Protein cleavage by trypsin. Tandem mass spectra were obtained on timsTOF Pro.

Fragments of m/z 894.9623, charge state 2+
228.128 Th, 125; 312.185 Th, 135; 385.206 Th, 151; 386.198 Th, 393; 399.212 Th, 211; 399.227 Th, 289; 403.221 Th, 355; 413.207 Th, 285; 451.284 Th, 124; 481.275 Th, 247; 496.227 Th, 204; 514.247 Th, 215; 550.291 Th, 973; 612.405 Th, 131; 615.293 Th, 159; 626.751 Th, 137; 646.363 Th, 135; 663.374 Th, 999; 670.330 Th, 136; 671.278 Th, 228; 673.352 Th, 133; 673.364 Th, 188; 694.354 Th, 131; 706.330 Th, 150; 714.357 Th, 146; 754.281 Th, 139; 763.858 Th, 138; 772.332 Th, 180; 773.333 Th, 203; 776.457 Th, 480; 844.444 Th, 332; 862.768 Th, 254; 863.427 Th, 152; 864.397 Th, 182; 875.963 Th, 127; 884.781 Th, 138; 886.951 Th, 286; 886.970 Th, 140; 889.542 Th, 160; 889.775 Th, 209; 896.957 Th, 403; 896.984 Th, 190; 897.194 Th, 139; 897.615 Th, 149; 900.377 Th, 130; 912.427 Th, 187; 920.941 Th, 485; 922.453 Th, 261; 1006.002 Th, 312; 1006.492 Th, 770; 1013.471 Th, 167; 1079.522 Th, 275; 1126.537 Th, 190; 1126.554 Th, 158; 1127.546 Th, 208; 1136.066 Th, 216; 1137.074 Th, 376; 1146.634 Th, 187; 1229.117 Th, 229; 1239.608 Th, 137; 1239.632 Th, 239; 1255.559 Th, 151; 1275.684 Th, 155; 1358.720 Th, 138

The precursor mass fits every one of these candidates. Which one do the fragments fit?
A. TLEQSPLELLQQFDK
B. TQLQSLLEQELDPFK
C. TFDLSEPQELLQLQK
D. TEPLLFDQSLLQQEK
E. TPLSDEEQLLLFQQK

Option E, TPLSDEEQLLLFQQK.

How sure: 0.99
Annotated peaks:
312.185  b3
386.198  y3-NH3
399.227  b4
403.221  y3
496.227  b5-H2O
514.247  b5
550.291  y4
646.363  y5-NH3
663.374  y5
671.278  int(PLSDEE)
772.332  b7
776.457  y6
844.444  y14 2+
889.542  y7
900.377  b8
1013.471  b9
1126.554  b10
1146.634  y9
1239.632  b11
1275.684  y10